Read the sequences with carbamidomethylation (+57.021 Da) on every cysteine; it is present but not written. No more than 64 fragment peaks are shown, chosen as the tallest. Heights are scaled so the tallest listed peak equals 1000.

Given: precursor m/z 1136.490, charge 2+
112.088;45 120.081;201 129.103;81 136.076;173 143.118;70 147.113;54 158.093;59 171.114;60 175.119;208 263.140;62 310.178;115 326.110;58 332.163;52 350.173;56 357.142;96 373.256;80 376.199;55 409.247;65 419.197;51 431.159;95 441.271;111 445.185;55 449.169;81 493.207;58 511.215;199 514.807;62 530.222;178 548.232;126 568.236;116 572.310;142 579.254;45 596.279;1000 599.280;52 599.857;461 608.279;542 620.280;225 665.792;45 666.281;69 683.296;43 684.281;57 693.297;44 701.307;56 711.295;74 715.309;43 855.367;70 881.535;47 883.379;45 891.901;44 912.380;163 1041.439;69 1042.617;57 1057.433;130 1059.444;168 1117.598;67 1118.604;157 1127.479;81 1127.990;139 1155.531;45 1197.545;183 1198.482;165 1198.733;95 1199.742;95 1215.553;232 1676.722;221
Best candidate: GGGGNFGPGPGSN[+0.9840]FRGGSDGYGSGR
Confidence: 90%
Next best: -
Mods: deamidation on N13; Monoisotopic mass: 2270.9689 Da; Share of listed intensity explained: 54%; Cleavages seen: 9 of 24; Source protein: Heterogeneous nuclear ribonucleoproteins A2/B1 (HNRNPA2B1, P22626); Organism: Homo sapiens
Fragment annotation: 596.279 is y6 | 608.279 is y12²⁺ | 1215.553 is y12 | 1676.722 is b19 | 175.119 is y1 | 120.081 is Imm-F | 511.215 is internal-PGPGSN[+0.9840] | 1197.545 is y12-H2O | 136.076 is Imm-Y | 912.380 is y10 | 1127.990 is p-NH3²⁺ | 1057.433 is b13 | 357.142 is internal-PGSN[+0.9840] | 1127.479 is p-H2O²⁺ | 855.367 is b11 | 158.093 is y1-NH3 | 326.110 is b5-NH3 | 684.281 is b9-NH3 | 701.307 is b9 | 376.199 is y4 | 599.280 is y12-H2O²⁺ | 883.379 is y19-NH3²⁺ | 579.254 is y6-NH3 | 665.792 is y13²⁺ | 112.088 is Imm-R-NH3 | 693.297 is y7-H2O | 891.901 is y19²⁺ | 683.296 is b9-H2O

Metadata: Species sampled: Homo sapiens. The sample: material: peripheral blood mononuclear cells; treatment: inflammatory stimulation; extract: nuclear proteins; method: Q Exactive LC-MS/MS. Enzymatic digestion was performed using trypsin. Fragmentation mode: HCD.